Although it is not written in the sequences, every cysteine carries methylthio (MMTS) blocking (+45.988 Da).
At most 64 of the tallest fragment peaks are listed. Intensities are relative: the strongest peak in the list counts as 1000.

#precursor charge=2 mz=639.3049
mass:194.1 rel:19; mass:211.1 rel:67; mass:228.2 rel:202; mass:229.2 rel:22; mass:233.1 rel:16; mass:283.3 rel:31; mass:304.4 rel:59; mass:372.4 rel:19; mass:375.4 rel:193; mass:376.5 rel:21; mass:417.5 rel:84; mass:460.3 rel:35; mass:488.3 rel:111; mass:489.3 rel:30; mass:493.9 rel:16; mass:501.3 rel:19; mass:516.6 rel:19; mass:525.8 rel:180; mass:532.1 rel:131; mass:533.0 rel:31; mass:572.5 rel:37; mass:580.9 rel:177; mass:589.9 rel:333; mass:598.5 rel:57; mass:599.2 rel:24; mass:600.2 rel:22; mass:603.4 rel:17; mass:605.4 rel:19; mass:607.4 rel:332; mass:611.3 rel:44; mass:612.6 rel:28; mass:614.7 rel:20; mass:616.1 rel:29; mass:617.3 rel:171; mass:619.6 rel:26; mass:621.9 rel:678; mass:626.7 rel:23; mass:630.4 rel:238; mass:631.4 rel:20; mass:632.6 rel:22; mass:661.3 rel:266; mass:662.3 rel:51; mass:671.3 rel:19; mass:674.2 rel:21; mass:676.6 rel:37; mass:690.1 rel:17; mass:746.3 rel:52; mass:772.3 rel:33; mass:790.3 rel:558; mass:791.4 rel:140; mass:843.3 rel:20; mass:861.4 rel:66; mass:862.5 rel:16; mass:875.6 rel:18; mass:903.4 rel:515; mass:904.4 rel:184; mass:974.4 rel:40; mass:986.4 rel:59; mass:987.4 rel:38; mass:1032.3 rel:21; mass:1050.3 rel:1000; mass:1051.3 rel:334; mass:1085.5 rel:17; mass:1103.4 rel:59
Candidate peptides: {"VQM[Oxidation]IEEDLER": "almost certain"}
PTMs: oxidation on M3
Precursor error: -1.3 ppm
Explained intensity: 75%
Measured neutral mass: 1276.595 Da
Peak annotations:
mass:194.1 rel:19 assignment:?; mass:211.1 rel:67 assignment:b2-NH3; mass:228.2 rel:202 assignment:b2; mass:229.2 rel:22 assignment:?; mass:233.1 rel:16 assignment:?; mass:283.3 rel:31 assignment:?; mass:304.4 rel:59 assignment:y2; mass:372.4 rel:19 assignment:?; mass:375.4 rel:193 assignment:b3; mass:376.5 rel:21 assignment:b3 M+1; mass:417.5 rel:84 assignment:y3; mass:460.3 rel:35 assignment:a4; mass:488.3 rel:111 assignment:b4; mass:489.3 rel:30 assignment:b4 M+1; mass:493.9 rel:16 assignment:?; mass:501.3 rel:19 assignment:?; mass:516.6 rel:19 assignment:?; mass:525.8 rel:180 assignment:y8 2+; mass:532.1 rel:131 assignment:y4; mass:533.0 rel:31 assignment:y4 M+1; mass:572.5 rel:37 assignment:?; mass:580.9 rel:177 assignment:y9-H2O 2+; mass:589.9 rel:333 assignment:y9 2+; mass:598.5 rel:57 assignment:?; mass:599.2 rel:24 assignment:b5-H2O; mass:600.2 rel:22 assignment:?; mass:603.4 rel:17 assignment:?; mass:605.4 rel:19 assignment:?; mass:607.4 rel:332 assignment:?; mass:611.3 rel:44 assignment:?; mass:612.6 rel:28 assignment:?; mass:614.7 rel:20 assignment:?; mass:616.1 rel:29 assignment:?; mass:617.3 rel:171 assignment:b5; mass:619.6 rel:26 assignment:?; mass:621.9 rel:678 assignment:?; mass:626.7 rel:23 assignment:?; mass:630.4 rel:238 assignment:precursor-H2O 2+; mass:631.4 rel:20 assignment:?; mass:632.6 rel:22 assignment:?; mass:661.3 rel:266 assignment:y5; mass:662.3 rel:51 assignment:y5 M+1; mass:671.3 rel:19 assignment:?; mass:674.2 rel:21 assignment:?; mass:676.6 rel:37 assignment:?; mass:690.1 rel:17 assignment:?; mass:746.3 rel:52 assignment:b6; mass:772.3 rel:33 assignment:y6-H2O; mass:790.3 rel:558 assignment:y6; mass:791.4 rel:140 assignment:y6 M+1; mass:843.3 rel:20 assignment:?; mass:861.4 rel:66 assignment:b7; mass:862.5 rel:16 assignment:b7 M+1; mass:875.6 rel:18 assignment:?; mass:903.4 rel:515 assignment:y7; mass:904.4 rel:184 assignment:y7 M+1; mass:974.4 rel:40 assignment:b8; mass:986.4 rel:59 assignment:?; mass:987.4 rel:38 assignment:?; mass:1032.3 rel:21 assignment:?; mass:1050.3 rel:1000 assignment:y8; mass:1051.3 rel:334 assignment:y8 M+1; mass:1085.5 rel:17 assignment:?; mass:1103.4 rel:59 assignment:b9

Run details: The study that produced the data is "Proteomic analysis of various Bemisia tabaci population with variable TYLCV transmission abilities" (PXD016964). The sample analysed here came from Bemisia tabaci. Conditions of this sample: material: whole adult insects; medium: cotton seedlings. Digestion was done with trypsin. The measurements were made on LTQ Orbitrap Velos. Fragment tolerance: 0.5 m/z.